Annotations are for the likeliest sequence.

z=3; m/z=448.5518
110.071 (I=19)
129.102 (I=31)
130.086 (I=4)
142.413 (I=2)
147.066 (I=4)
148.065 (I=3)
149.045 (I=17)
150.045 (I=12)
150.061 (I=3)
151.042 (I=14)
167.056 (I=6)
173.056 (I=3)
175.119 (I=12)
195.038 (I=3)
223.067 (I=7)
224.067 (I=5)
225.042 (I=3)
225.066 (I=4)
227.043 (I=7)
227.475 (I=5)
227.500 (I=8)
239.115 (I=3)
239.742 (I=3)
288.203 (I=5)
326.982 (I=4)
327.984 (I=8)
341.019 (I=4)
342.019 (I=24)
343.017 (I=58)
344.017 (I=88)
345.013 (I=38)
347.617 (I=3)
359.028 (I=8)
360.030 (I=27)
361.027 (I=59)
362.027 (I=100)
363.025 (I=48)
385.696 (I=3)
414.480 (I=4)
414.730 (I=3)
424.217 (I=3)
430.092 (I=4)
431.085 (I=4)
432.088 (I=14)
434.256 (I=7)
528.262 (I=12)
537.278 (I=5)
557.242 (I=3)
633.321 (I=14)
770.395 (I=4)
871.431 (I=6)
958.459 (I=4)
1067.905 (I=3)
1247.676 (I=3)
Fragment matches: 175.119 (y1 +R), 288.203 (y2 +L), 633.321 (y5 +SEE), 385.696 (y6(2+) +H), 871.431 (y7 +T), 958.459 (y8 +S), 528.262 (y9(2+) +P), 557.242 (b5-NH3), 110.071 (H immonium)
ID: KC[Carbamidomethyl]PSTHSEELR [0.90]
PTMs: carbamidomethylation on C2; Monoisotopic mass: 1342.6299 Da; Precursor error: +2.7 ppm; Backbone bonds with an ion: 7 of 10; Protein match: Glutamate--cysteine ligase regulatory subunit (GCLM, Q2T9Y6); Protein positions: 34-44; Order not shown by the fragments: K1-C2, S7-E9

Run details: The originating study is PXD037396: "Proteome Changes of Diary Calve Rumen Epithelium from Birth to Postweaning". Organism of origin: Bos taurus. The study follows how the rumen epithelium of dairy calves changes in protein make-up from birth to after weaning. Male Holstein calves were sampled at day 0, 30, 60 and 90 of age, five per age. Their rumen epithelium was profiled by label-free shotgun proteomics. Recorded for this sample: strain: Holstein; material: rumen epithelium. The peptides come from proteins digested with trypsin. Mass spectrometer: Q Exactive HF. Fragmentation method: HCD.